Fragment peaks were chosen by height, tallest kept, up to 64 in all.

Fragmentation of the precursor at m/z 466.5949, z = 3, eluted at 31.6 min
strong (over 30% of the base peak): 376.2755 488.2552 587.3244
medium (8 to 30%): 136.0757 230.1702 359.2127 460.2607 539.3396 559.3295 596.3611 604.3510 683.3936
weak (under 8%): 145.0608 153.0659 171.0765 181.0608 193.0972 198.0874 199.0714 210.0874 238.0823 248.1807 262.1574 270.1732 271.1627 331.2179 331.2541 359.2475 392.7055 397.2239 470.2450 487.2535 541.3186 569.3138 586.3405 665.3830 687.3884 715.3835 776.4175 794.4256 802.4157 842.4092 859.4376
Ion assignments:
136.0757  imm(Y)
145.0608  int(SG)
230.1702  whole tag
270.1732  y2++
331.2179  a1
359.2127  b1
359.2475  y1-NH3
376.2755  y1
397.2239  y5-H2O++
460.2607  a2
470.2450  b2-H2O
488.2552  b2
539.3396  y2
559.3295  a3
569.3138  b3-H2O
587.3244  b3
596.3611  y3
665.3830  y4-H2O
683.3936  y4
687.3884  a4
715.3835  b4
794.4256  y5-NH3
802.4157  b5
842.4092  b6-NH3
859.4376  b6
Putative peptide: (+229.16)-EEVQSGYK(+229.16)
Assignment confidence: 0.99
Runners-up: none in contention
Elemental formula: C56[13C]8H102N12[15N]2O20
Bonds covered: 7 of 7
Protein match: MICOS complex subunit (Mic26-27, Q9VEY5)
Observed mass: 1396.763 Da
Residues whose order the peaks leave open: none

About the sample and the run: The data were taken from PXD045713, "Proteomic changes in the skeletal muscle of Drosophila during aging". Organism(s): Drosophila melanogaster. Experimental condition: run type: fraction series; strain: w1118; material: thorax (skeletal muscle), male; mixed conditions: age 1 week and 8 weeks; fraction: 3. The sample was digested using trypsin. Fragmentation was carried out by HCD, with Orbitrap Fusion as the instrument.